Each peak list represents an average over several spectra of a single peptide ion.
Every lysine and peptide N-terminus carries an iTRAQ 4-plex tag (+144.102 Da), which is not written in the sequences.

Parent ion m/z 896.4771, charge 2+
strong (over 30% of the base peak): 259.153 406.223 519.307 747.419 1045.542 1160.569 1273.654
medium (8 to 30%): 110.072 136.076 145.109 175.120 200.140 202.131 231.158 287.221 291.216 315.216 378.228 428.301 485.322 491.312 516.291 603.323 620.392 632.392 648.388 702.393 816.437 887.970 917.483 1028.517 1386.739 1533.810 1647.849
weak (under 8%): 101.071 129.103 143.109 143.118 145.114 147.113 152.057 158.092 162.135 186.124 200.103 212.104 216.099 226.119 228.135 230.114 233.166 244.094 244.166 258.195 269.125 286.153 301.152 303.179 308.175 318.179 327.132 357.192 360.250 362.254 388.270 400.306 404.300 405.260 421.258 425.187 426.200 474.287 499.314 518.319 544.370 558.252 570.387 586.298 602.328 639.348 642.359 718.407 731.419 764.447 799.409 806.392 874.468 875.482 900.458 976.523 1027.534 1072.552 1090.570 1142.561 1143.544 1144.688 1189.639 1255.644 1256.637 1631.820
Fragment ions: [(175.120, "y_1"), (303.179, "y_2"), (516.291, "y_5"), (603.323, "y_6"), (702.393, "y_7"), (816.437, "y_8"), (917.483, "y_9"), (1045.542, "y_10"), (1160.569, "y_11"), (1273.654, "y_12"), (1386.739, "y_13"), (1533.810, "y_14"), (259.153, "b_1"), (406.223, "b_2"), (519.307, "b_3"), (632.392, "b_4"), (747.419, "b_5"), (875.482, "b_6"), (976.523, "b_7"), (1090.570, "b_8"), (1189.639, "b_9"), (158.092, "y_1-NH3"), (286.153, "y_2-NH3"), (357.192, "y_3-NH3"), (586.298, "y_6-NH3"), (799.409, "y_8-NH3"), (900.458, "y_9-NH3"), (1027.534, "y_10-H2O"), (1028.517, "y_10-NH3"), (1142.561, "y_11-H2O"), (1143.544, "y_11-NH3"), (1255.644, "y_12-H2O"), (1256.637, "y_12-NH3"), (1072.552, "b_8-H2O"), (231.158, "a_1"), (378.228, "a_2"), (491.312, "a_3"), (887.970, "precursor-NH3++"), (200.103, "internal AQ"), (212.104, "internal QT-H2O"), (216.099, "internal TN"), (230.114, "internal QT"), (244.094, "internal DQ"), (301.152, "internal NVS"), (101.071, "Q immonium"), (145.109, "whole tag")]
Match: NFILDQTNVSAAAQR (0.99)
Modifications: only the fixed ones; Molecular formula: C74[13C]3H126N23[15N]O25; Intensity explained: 73%; Cleavages seen: 12 of 14

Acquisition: The biological material was derived from Plasmodium falciparum. Precursors were fragmented using HCD.